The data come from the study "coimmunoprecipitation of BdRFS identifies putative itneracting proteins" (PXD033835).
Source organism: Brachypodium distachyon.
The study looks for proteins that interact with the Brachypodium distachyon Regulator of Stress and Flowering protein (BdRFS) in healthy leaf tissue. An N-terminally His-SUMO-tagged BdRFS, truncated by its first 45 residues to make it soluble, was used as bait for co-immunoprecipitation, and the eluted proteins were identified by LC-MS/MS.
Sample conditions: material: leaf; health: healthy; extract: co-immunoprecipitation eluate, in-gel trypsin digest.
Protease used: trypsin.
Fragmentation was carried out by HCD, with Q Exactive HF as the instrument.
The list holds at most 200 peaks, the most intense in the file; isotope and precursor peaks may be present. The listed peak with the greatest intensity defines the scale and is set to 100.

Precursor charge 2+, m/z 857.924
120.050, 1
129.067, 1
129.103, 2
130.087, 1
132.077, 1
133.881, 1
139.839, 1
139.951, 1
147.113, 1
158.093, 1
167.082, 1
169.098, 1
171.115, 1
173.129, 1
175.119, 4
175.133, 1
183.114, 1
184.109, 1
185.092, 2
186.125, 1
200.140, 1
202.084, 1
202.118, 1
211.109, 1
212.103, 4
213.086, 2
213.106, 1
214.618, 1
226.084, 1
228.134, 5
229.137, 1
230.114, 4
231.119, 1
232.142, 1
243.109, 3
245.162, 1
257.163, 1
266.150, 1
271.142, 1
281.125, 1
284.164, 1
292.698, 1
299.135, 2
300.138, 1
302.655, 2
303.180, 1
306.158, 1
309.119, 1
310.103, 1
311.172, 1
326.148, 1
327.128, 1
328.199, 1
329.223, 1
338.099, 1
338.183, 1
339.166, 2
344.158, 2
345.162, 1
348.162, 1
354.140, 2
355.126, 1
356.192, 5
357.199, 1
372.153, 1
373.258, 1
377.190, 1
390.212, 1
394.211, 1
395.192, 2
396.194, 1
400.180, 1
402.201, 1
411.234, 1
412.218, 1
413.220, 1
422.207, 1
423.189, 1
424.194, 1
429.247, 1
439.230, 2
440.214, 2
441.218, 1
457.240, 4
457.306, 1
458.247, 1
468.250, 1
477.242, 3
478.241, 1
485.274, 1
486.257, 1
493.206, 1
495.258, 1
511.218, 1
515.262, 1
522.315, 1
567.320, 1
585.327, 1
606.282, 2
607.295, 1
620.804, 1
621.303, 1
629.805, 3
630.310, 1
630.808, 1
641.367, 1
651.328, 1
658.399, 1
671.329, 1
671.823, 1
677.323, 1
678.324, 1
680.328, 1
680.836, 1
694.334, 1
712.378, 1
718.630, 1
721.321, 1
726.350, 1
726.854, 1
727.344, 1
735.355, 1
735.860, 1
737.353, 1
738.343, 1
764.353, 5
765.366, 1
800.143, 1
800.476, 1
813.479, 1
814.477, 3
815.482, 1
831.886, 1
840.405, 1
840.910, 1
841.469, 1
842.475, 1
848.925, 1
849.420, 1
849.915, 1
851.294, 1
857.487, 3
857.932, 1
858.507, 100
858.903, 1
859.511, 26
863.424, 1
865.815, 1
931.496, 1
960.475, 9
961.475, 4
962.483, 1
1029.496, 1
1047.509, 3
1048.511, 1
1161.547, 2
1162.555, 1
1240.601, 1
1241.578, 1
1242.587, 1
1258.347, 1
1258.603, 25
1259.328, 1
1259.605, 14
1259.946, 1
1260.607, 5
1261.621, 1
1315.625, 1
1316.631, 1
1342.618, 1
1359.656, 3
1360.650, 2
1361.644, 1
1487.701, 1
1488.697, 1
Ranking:
#1 LNQTPNSPVSAESSAGR	99%
Monoisotopic mass: 1713.8282 Da
Bond coverage: 15 of 16
Source protein: 2-carboxy-D-arabinitol-1-phosphatase (BRADI_4g39570v3, I1ITE0)
Species: Brachypodium distachyon
Precursor neutral mass: 1713.833 Da
Residues the ladder does not order: L1-N2
Matched peaks:
mz,ion
129.067,int(AG)
158.093,y1-NH3
167.082,int(SP-H2O)
175.119,y1
184.109,int(PN-CO)
185.092,int(SP)
200.140,a2
202.084,int(NS)
202.118,int(QT-CO)
211.109,b2-NH3
212.103,int(PN)
213.106,int(PN) isotope
228.134,b2
229.137,b2 isotope
230.114,int(QT)
231.119,int(QT) isotope
232.142,y2
243.109,int(NQ)
281.125,int(PNS-H2O)
299.135,int(PNS)
300.138,int(PNS) isotope
303.180,y3
326.148,int(NQT-H2O)
328.199,a3
338.183,b3-H2O
339.166,b3-NH3
344.158,int(NQT)
345.162,int(NQT) isotope
356.192,b3
357.199,b3 isotope
390.212,y4
400.180,int(TPNS)
429.247,a4
439.230,b4-H2O
440.214,b4-NH3
441.218,b4-NH3 isotope
457.240,b4
458.247,b4 isotope
477.242,y5
478.241,y5 isotope
495.258,int(PNSPV)
606.282,y6
620.804,y13-H2O++
621.303,y13-H2O++ isotope
629.805,y13++
630.310,y13++ isotope
630.808,y13++ 2nd isotope
671.329,y14-H2O++
677.323,y7
678.324,y7 isotope
680.328,y14++
680.836,y14++ isotope
735.355,y15-H2O++
735.860,y15-H2O++ isotope
737.353,b7-H2O
738.343,b7-NH3
764.353,y8
848.925,prec-H2O++
849.420,prec-H2O++ isotope
849.915,prec-H2O++ 2nd isotope
863.424,y9
960.475,y10
961.475,y10 isotope
962.483,y10 2nd isotope
1029.496,y11-H2O
1047.509,y11
1048.511,y11 isotope
1161.547,y12
1162.555,y12 isotope
1240.601,y13-H2O
1241.578,y13-NH3
1242.587,y13-NH3 isotope
1258.603,y13
1259.605,y13 isotope
1260.607,y13 2nd isotope
1342.618,y14-NH3
1359.656,y14
1360.650,y14 isotope
1361.644,y14 2nd isotope
1487.701,y15
1488.697,y15 isotope